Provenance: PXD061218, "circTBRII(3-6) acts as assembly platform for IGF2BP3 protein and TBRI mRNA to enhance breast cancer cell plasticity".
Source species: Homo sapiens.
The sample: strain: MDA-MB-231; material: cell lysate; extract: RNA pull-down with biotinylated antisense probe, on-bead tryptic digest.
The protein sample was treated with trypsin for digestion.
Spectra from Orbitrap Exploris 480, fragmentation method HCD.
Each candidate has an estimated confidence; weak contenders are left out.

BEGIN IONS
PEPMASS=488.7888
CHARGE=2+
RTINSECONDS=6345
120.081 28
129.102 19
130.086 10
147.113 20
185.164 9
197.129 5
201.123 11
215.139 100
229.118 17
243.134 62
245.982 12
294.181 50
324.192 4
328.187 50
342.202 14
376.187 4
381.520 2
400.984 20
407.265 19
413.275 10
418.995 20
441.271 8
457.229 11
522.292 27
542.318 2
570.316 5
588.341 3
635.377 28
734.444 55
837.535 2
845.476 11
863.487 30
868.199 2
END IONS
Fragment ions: 147.113 y1 | 294.181 y2 | 407.265 y3 | 522.292 y4 | 635.377 y5 | 734.444 y6 | 863.487 y7 | 243.134 b2 | 342.202 b3 | 570.316 b5 | 129.102 y1-H2O | 130.086 y1-NH3 | 845.476 y7-H2O | 324.192 b3-H2O | 215.139 a2 | 542.318 a5 | 201.123 internal-EV-CO | 229.118 internal-EV | 328.187 internal-VID | 376.187 internal-DIF | 441.271 internal-VIDI | 457.229 internal-EVID | 120.081 imm F
Proposed sequence: LEVIDIFK
Match confidence: 0.99
Formula: C47H77N9O13
Mass error: -1.1 ppm
Cleavages seen: 7 of 7
Species: Homo sapiens
Measured neutral mass: 975.563 Da
Specificity: one end was not made by the enzyme